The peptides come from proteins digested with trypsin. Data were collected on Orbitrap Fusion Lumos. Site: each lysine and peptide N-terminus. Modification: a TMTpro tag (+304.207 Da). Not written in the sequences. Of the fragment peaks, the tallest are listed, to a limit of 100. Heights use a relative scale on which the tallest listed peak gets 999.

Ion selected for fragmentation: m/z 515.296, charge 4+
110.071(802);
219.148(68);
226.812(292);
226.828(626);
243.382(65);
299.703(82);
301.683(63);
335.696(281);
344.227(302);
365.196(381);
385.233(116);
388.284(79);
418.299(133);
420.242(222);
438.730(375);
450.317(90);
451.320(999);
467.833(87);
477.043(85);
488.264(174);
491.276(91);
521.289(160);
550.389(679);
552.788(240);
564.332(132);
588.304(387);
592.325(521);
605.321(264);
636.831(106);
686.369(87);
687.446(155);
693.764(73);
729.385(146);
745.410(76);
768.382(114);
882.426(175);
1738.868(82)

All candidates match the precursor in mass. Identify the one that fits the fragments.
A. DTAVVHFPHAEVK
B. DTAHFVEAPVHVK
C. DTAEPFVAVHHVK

Candidate B. Per candidate, the matched b and y ions number 5 for A, 15 for B and 8 for C.

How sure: 99%
Fragment assignments: 451.320: y1; 550.389: y2; 687.446: y3; 344.227: y3 2+; 420.242: b1; 521.289: b2; 592.325: b3; 729.385: b4; 365.196: b4 2+; 438.730: b5 2+; 488.264: b6 2+; 552.788: b7 2+; 588.304: b8 2+; 636.831: b9 2+; 686.369: b10 2+; 564.332: a3; 110.071: immonium H